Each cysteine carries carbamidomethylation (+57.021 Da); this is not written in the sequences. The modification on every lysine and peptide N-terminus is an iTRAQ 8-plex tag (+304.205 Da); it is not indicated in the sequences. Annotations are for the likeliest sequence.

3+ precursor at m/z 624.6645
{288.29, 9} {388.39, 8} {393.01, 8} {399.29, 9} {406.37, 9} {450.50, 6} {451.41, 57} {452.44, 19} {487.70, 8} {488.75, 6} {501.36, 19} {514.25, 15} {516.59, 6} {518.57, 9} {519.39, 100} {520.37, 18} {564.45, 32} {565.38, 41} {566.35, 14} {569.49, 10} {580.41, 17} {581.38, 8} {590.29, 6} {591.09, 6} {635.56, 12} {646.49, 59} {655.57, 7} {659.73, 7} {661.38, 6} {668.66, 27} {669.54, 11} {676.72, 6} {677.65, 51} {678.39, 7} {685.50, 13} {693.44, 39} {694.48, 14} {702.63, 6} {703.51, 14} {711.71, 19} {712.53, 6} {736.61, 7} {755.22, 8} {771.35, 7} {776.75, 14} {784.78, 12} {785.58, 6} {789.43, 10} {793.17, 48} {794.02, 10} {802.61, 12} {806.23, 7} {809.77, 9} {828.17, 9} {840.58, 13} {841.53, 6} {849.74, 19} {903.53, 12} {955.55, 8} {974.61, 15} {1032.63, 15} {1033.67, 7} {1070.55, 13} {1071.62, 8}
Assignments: y2 = 288.29, b1 = 406.37, b6-H2O²⁺ = 450.50, y3 = 451.41, y3 13C = 452.44, b2-H2O = 501.36, b2 = 519.39, b2 13C = 520.37, y4 = 565.38, y4 13C = 566.35, b8²⁺ = 590.29, y11²⁺ = 677.65, b4-H2O = 685.50, y5 = 693.44, y5 13C = 694.48, b4 = 703.51, b10²⁺ = 711.71, b11²⁺ = 793.17, b5 = 802.61, y6 or b12-H2O²⁺ = 840.58, b12²⁺ = 849.74, y7 = 955.55, b7 = 1032.63, b7 13C = 1033.67, y8 = 1070.55, y8 13C = 1071.62
Candidate: TIPSVDDFQNYLR
Match confidence: almost certain, 99%
PTMs: only the fixed ones | Precursor error: -0.8 ppm | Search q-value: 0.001

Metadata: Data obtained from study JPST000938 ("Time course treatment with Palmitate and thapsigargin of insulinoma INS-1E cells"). The sample originates from Rattus rattus. Sample conditions: material: INS-1E insulinoma cells; strain: INS-1E. Protein cleavage by trypsin. The spectra come from LTQ Orbitrap Velos, and fragmentation was by CID. The fragment scans are low resolution (about ±0.5 m/z).